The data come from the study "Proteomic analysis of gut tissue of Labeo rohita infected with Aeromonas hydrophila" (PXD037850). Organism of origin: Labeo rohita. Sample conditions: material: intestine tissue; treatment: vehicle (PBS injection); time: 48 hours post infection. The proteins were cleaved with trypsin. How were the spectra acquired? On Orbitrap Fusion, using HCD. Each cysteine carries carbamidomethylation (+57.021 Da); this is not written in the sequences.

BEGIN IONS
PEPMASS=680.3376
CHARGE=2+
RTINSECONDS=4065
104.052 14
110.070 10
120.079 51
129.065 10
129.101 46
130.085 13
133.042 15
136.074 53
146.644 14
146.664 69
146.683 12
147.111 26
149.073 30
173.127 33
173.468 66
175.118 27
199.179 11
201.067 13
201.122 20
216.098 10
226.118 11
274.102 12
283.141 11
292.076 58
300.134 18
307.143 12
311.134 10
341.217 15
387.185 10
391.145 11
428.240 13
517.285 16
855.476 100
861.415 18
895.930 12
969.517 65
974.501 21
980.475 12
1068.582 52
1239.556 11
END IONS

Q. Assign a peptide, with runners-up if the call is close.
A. MCVNPQLGWVR [99%]

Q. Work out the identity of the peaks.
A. 855.476 = y7, 969.517 = y8, 292.076 = b2, 1068.582 = y9, 175.118 = y1, 517.285 = y4, 133.042 = imm C(cam), 104.052 = imm M, 428.240 = y7 2+, 391.145 = b3

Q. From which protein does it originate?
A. C-C motif chemokine (ROHU_027003, A0A498MBY5), residues 72 to 82 (other genes whose proteins hold it: 1).

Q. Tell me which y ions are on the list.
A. y1, y4, y7, y8 and y9.

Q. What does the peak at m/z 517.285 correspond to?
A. m/z 517.285: y4, the last 4 residues (GWVR), charge 1+.